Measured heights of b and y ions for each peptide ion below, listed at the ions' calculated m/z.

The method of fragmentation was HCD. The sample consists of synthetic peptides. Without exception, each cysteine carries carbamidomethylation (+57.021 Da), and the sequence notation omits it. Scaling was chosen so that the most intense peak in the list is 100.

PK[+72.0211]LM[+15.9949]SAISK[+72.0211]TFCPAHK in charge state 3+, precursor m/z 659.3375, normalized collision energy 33
147.1128/85 y1
284.1717/28 y2
298.1761/29 b2
411.2602/31 b3
452.2616/100 y4
558.2956/38 b4
645.3276/42 b5
716.3647/49 b6
829.4488/75 b7

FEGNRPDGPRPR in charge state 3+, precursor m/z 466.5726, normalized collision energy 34
175.1190/5 y1
272.1717/7 y2
277.1183/4 b2
291.6772/100 y5 2+
397.7170/3 y7 2+
448.1827/1 b4
561.2997/8 y10 2+
582.3470/5 y5
604.2838/3 b5
625.8210/6 y11 2+
816.3635/34 b7

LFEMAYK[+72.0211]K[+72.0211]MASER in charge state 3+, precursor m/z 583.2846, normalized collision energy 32
175.1190/22 y1
261.1598/28 b2
297.1392/1 y5 2+
304.1616/7 y2
390.2024/17 b3
391.1936/33 y3
397.1973/11 y6 2+
462.2307/88 y4
478.2333/1 b7 2+
497.2553/19 y7 2+
521.2429/5 b4
578.2914/3 b8 2+
578.7870/3 y8 2+
592.2800/12 b5
593.2712/100 y5
679.8258/1 y10 2+
755.3433/6 b6
793.3873/64 y6
955.4594/8 b7
993.5034/18 y7
1156.5667/12 y8
1227.6038/5 y9
1358.6443/2 y10
1487.6869/1 y11

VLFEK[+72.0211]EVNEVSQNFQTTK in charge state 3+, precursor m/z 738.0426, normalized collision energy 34
147.1128/42 y1
213.1598/26 b2
248.1605/9 y2
349.2082/22 y3
360.2282/5 b3
459.2526/6 b7 2+
477.2380/14 y8 2+
477.2667/15 y4
489.2708/7 b4
624.3351/22 y5
738.3781/80 y6
818.4294/22 b6
866.4366/14 y7
917.4979/12 b7
953.4687/100 y8
1031.5408/8 b8
1052.5371/15 y9
1160.5834/24 b9
1181.5797/6 y10
1295.6227/6 y11